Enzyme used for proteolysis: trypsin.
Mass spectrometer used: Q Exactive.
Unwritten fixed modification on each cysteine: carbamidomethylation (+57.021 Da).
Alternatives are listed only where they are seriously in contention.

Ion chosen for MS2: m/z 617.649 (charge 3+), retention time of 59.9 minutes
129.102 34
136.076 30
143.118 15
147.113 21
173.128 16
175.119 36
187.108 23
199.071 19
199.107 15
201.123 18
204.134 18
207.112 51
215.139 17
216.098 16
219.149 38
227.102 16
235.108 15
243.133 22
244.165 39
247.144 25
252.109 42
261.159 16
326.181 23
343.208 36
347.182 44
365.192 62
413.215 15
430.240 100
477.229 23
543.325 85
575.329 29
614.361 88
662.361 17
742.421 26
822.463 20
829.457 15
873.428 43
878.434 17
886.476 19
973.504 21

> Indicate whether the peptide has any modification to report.
None to report.

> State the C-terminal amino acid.
Arginine (R).

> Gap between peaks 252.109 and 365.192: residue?
Subtraction gives 113.083, which matches the residue mass of leucine or isoleucine (L/I) (113.084).

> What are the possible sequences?
HNLPLSSESGSQAISPAR (very high, 99%)

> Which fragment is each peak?
* 175.119 = y1 +R
* 343.208 = y3 +PA
* 430.240 = y4 +S
* 543.325 = y5 +I
* 614.361 = y6 +A
* 742.421 = y7 +Q
* 829.457 = y8 +S
* 886.476 = y9 +G
* 973.504 = y10 +S
* 252.109 = b2 +HN
* 365.192 = b3 +L
* 575.329 = b5 +PL
* 662.361 = b6 +S
* 878.434 = b8 +SE
* 326.181 = y3-NH3
* 413.215 = y4-NH3
* 207.112 = y4-NH3++
* 347.182 = b3-H2O
* 173.128 = int LS-CO
* 201.123 = int LS
* 216.098 = int SQ